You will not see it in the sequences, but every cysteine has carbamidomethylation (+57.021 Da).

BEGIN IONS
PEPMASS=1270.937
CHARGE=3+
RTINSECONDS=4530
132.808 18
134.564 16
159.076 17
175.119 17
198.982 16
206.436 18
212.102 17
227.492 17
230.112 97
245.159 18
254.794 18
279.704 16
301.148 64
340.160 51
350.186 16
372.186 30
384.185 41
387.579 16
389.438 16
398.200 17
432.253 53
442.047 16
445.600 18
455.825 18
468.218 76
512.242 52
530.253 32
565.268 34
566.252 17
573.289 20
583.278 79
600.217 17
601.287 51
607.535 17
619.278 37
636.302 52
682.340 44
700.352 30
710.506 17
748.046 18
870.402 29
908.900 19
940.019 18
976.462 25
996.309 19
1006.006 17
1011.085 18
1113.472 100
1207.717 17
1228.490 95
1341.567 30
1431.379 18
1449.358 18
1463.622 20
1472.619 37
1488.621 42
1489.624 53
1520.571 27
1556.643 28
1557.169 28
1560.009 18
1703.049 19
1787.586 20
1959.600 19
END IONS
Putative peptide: SAAATQAVPAPNQQPEVFCN[+0.9840]QIFINNEWHDAVSR
Probability correct: 0.10
Could also be: SAAATQAVPAPNQQPEVFCNQIFINNEWHDAVSR selected as M+1 (0.10); SAAATQAVPAPNQQPEVFCNQIFINN[+0.9840]EWHDAVSR (0.10); SAAATQAVPAPN[+0.9840]QQPEVFCNQIFINNEWHDAVSR (0.10); another sequence or form (0.60)
Precursor neutral mass: 3809.789 Da
Marked peaks (first sequence):
230.11 → b3
583.28 → b7-18
468.22 → int PNQQ
301.15 → b4
432.25 → y4
512.24 → b6-18
636.30 → int PAPNQQ
340.16 → int PNQ
601.29 → b7
682.34 → b8-18
384.19 → b5-18
565.27 → int PNQQP
530.25 → b6
372.19 → int AATQ
700.35 → b8
870.40 → y7
159.08 → b2
212.10 → b3-18
175.12 → y1

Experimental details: Sample organism: Homo sapiens. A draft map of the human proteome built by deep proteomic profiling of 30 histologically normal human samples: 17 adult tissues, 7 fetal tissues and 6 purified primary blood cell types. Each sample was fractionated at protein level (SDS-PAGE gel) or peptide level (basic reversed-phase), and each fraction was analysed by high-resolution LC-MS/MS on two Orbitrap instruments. Sample details: clinical group: histologically normal; time: adult; material: ovary; extract: basic reversed-phase peptide fractionation; method: basic reversed-phase fractionation, LTQ Orbitrap Elite; fraction: 13. The technique used to fragment the peptides was HCD.